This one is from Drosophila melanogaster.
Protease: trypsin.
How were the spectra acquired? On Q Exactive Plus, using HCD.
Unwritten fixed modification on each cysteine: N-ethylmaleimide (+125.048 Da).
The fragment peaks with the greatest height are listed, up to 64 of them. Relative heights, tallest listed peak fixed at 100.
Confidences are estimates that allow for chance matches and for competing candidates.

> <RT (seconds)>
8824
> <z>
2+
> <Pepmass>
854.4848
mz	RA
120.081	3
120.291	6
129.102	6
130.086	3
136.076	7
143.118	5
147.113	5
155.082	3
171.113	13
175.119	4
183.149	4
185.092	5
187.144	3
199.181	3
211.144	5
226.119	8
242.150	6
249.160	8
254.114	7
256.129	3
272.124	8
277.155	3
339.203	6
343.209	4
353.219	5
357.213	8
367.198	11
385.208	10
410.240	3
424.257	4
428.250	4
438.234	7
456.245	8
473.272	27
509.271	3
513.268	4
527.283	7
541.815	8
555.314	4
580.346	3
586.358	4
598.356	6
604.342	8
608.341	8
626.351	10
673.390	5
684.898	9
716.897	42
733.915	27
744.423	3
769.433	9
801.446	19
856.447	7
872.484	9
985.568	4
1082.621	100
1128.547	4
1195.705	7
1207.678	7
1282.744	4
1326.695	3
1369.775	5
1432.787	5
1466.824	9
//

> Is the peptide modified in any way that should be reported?
None.

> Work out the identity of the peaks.
y12 at 1082.621, y16++ at 733.915, y5 at 473.272, y9 at 801.446, b2 at 171.113, internal PSSL at 385.208, b7 at 626.351, y17++ at 769.433, y10 at 872.484, y16 at 1466.824, b7-H2O at 608.341, y5-NH3 at 456.245, y12++ at 541.815, internal PSS at 272.124, internal PSS-H2O at 254.114, y13 at 1195.705, y13++ at 598.356, y1-H2O at 129.102, b3 at 242.150, b4 at 339.203, y1 at 147.113, internal PS at 185.092, a2 at 143.118, y15 at 1369.775, y7 at 673.390, internal LP at 211.144, y14 at 1282.744, y6 at 586.358, y11 at 985.568, b6 at 513.268, internal LP-CO at 183.149, internal PLAGA at 410.240, internal APS at 256.129, y1-NH3 at 130.086, y8 at 744.423

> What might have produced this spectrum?
#1 AVAPSSLPLAGASLPASAK | firm

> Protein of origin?
Pre-mRNA cleavage complex 2 protein Pcf11 (Pcf11, A1Z9W4), residues 489 to 507; number of other genes with the same peptide: 1.

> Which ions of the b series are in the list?
b2, b3, b4, b6 and b7.

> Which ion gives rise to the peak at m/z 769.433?
The peak at m/z 769.433 belongs to y17++, i.e. the last 17 residues (APSSLPLAGASLPASAK), charge 2+.